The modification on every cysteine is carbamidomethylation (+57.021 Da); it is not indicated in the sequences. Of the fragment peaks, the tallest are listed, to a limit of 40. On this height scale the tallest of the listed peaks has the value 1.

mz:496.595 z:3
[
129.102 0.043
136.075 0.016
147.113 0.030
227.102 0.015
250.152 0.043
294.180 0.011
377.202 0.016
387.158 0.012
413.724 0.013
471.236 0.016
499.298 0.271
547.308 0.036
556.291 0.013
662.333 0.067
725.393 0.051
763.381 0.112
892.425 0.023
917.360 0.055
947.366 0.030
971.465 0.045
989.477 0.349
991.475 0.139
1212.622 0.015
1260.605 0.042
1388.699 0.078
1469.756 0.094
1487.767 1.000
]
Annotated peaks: y1 at 147.113; y3 at 377.202; y5 at 547.308; y6 at 662.333; y7 at 763.381; y8 at 892.425; y9 at 989.477; y11 at 1260.605; y12 at 1388.699; b4 at 499.298; b4^2 at 250.152; b6 at 725.393; b7^2 at 413.724; b8^2 at 471.236; b10^2 at 556.291; b11 at 1212.622; y1-18 at 129.102; y9-18 at 971.465; parent at 1487.767; internal PE at 227.102
Peptide candidates: {"VKRDPETDGITEK": "99%"}
Modified residues: none | Theoretical neutral mass: 1486.7627 Da | Share of listed intensity explained: 86% | Bonds covered: 10 of 12 | Organism: Mus musculus | Measured neutral mass: 1486.763 Da | Order taken from the database: R3-D4, G9-I10

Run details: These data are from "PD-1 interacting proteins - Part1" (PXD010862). The sample under study is from Mus musculus. The sample: material: CD4+ effector T cells; extract: Strep-Tactin affinity purification of PD-1 complexes. The proteins were cleaved with trypsin. Instrument used: Orbitrap Fusion Lumos. These are deconvoluted peaks, so an ion of higher charge, the precursor included, can appear at its 1+ m/z.